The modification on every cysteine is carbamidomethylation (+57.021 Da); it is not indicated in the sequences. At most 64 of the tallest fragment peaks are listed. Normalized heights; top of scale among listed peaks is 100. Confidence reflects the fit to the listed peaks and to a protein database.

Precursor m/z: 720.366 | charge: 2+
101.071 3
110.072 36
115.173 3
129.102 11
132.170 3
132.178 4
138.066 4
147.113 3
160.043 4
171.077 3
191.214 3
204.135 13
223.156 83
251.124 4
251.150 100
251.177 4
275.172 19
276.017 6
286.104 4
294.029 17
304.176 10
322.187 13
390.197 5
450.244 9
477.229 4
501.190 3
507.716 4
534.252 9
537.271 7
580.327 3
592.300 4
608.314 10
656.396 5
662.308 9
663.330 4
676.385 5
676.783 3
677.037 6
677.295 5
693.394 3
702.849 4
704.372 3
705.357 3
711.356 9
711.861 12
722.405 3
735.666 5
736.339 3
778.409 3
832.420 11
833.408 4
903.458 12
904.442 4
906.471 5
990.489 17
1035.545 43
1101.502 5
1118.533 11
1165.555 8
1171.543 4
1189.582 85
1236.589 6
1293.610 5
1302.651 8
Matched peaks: y1 (147.11); y2 (204.14); y3 (275.17); y4 (390.20); y5 (477.23); y6 (534.25); y8 (662.31); y10 (832.42); y11 (903.46); y12 (990.49); y13 (1118.53); y14 (1189.58); y15 (1302.65); b2 (251.15); b3 (322.19); b4 (450.24); b5 (537.27); b6 (608.31); b8 (778.41); b10 (906.47); b13 (1165.56); b14 (1236.59); b15 (1293.61); y1-H2O (129.10); y13-NH3 (1101.50); b3-H2O (304.18); b7-NH3 (704.37); a2 (223.16); prec-H2O++ (711.36); prec-NH3++ (711.86); imm Q (101.07); imm H (110.07)
Candidate peptides: {"HIAQSALGGAGSDAGK": "secure, 99%"}
Mods: none
Molecular formula: C59H98N20O22
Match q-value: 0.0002
Organism: Pristionchus pacificus
Observed mass: 1438.717 Da
Stretches of unproven order: L7-G8, G9-A10

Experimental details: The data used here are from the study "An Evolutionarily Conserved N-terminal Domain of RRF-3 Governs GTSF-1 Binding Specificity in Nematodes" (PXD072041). Species in the dataset: Caenorhabditis briggsae and Pristionchus pacificus. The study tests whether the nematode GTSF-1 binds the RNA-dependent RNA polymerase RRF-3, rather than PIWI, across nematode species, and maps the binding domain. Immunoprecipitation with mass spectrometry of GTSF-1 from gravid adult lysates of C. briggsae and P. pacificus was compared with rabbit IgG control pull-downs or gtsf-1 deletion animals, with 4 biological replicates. Sample details: material: whole animals (gravid adults); genotype: wild type; treatment: IgG control (rabbit IgG); time: adult; extract: immunoprecipitation. The protease here was trypsin. Instrument: Q Exactive Plus; fragmentation: HCD.